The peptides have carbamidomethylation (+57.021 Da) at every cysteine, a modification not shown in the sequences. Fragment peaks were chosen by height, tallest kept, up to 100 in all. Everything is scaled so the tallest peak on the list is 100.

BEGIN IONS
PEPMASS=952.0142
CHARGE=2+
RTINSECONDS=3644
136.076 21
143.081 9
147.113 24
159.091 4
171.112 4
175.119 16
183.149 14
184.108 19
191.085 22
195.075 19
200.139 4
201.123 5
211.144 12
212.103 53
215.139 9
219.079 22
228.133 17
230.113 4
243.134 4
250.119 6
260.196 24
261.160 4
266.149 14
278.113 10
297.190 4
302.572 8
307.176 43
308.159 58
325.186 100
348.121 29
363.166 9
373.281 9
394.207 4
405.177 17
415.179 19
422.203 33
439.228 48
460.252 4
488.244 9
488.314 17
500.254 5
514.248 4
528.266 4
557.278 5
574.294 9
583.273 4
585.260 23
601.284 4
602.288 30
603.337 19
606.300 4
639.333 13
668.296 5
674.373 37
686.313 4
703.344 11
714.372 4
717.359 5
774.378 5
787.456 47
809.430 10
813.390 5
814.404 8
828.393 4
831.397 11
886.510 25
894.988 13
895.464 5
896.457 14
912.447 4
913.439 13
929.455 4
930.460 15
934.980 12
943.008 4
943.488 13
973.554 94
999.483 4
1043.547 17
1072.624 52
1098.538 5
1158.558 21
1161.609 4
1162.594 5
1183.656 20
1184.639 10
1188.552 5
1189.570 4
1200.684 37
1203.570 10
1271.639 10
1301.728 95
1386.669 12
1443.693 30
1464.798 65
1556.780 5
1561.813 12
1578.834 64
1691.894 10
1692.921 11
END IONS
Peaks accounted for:
147.113 → y1
260.196 → y2
373.281 → y3
488.314 → y4
603.337 → y5
674.373 → y6
787.456 → y7
886.510 → y8
973.554 → y9
1072.624 → y10
1200.684 → y11
1301.728 → y12
1464.798 → y13
1578.834 → y14
1691.894 → y15
894.988 → y16 2+
212.103 → b2
325.186 → b3
439.228 → b4
602.288 → b5
703.344 → b6
831.397 → b7
930.460 → b8
1183.656 → y11-NH3
1561.813 → y14-NH3
195.075 → b2-NH3
307.176 → b3-H2O
308.159 → b3-NH3
422.203 → b4-NH3
585.260 → b5-NH3
686.313 → b6-NH3
813.390 → b7-H2O
912.447 → b8-H2O
913.439 → b8-NH3
999.483 → b9-H2O
184.108 → a2
297.190 → a3
574.294 → a5
943.008 → precursor-H2O 2+
943.488 → precursor-NH3 2+
183.149 → int. PL-CO
200.139 → int. LN-CO
211.144 → int. PL
228.133 → int. LN
230.113 → int. TQ
250.119 → int. NY-CO
278.113 → int. NY
415.179 → int. IADD
717.359 → int. PLNYTQ
136.076 → imm Y
Putative peptide: NPLNYTQVSVIADDILK (uncertain); or NPLNYTQVSVLADDILK (uncertain)
The I/L forms fit the peaks equally well.

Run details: Enzymatic digestion was performed using trypsin. Which instrument? Q Exactive HF.